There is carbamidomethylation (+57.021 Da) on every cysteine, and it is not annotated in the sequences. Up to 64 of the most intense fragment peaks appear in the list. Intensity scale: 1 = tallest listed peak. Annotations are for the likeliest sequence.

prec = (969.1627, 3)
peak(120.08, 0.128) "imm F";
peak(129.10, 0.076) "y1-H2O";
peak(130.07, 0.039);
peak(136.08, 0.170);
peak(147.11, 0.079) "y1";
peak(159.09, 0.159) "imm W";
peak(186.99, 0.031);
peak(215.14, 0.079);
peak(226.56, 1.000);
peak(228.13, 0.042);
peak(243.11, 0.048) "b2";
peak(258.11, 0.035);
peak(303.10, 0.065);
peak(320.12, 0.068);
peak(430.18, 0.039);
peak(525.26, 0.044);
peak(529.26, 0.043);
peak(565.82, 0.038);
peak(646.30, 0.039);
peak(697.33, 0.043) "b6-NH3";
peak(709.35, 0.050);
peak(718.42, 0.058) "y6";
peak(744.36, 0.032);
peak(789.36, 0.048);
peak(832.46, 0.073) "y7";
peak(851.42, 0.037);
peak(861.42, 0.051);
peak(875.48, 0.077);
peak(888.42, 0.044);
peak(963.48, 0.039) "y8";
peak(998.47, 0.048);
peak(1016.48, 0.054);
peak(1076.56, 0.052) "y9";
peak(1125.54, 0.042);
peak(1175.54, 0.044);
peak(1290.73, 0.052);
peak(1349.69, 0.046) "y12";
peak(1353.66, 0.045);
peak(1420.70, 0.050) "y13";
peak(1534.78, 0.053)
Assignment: NQWLATSLAGASATIASDALMNPFDVIK [tentative]; or NQWIATSLAGASATIASDALMNPFDVIK [doubtful]
I/L variants: identical fragment masses.
Neutral mass: 2904.466 Da

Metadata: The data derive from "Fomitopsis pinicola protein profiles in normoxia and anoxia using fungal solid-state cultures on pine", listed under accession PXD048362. Sampled organism(s): Fomitopsis pinicola. Digestion was done with trypsin. Instrument for these spectra: Orbitrap Exploris 480.